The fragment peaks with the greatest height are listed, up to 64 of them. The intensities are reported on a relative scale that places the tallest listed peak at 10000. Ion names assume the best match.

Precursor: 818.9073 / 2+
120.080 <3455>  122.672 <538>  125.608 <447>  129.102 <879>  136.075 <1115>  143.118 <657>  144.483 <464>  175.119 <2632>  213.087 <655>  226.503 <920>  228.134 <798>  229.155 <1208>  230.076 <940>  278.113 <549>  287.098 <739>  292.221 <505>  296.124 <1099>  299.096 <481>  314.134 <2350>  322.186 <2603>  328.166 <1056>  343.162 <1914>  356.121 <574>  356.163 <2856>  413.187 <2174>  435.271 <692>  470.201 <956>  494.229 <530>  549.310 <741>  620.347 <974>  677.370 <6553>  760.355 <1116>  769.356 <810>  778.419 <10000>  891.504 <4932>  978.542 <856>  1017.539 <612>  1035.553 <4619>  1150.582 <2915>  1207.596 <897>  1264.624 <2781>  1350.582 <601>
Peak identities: 120.08 immonium F; 175.12 y1+; 228.13 internal-NI; 230.08 internal-GGD; 287.10 internal-GGDG; 322.19 y2+; 343.16 internal-IGGD; 435.27 y3+; 549.31 y4+; 620.35 y5+; 677.37 y6+; 778.42 y7+; 891.50 y8+; 978.54 y9+; 1017.54 y10-H2O+; 1035.55 y10+; 1150.58 y11+; 1207.60 y12+; 1264.62 y13+
Peptide matches:
  C(cam)VIGGDGSLTGANIFR [0.50]
  C(cam)VIGGDGSLTGANLFR [0.50]
Precursor neutral mass: 1635.800 Da

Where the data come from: The sample is from Homo sapiens. Proteomic study of a single rheumatoid arthritis patient with inadequate response to DMARDs, sampled before and after 4 months of IL6 receptor inhibition with tocilizumab. Five leukocyte populations (CD14, CD4, CD8, CD19, CD56) were isolated by positive enrichment and profiled, with three replicate runs per population and time point. Fragmentation mode: HCD.